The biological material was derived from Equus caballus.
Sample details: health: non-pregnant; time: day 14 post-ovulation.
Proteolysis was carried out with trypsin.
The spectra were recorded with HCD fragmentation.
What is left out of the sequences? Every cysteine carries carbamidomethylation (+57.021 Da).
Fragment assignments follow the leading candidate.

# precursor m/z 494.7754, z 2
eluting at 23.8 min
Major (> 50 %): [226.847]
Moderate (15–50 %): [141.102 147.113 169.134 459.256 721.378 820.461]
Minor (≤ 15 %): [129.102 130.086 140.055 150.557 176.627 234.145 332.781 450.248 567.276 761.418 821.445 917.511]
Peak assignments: 147.113 -> y_1, 234.145 -> y_2, 721.378 -> y_6, 820.461 -> y_7, 917.511 -> y_8, 459.256 -> y_8^2, 129.102 -> y_1-18, 130.086 -> y_1-17, 450.248 -> y_8-18^2, 141.102 -> a_2
Peptide call: APVERTTSK (very high, 99%)
Chemical formula: C41H73N13O15; Error: +1.4 ppm; Intensity explained: 46%; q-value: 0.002; Source protein: Immunoglobulin heavy constant mu (IGHM, H9GZQ9); Residues: 337-345; Residues the ladder does not order: E4-T7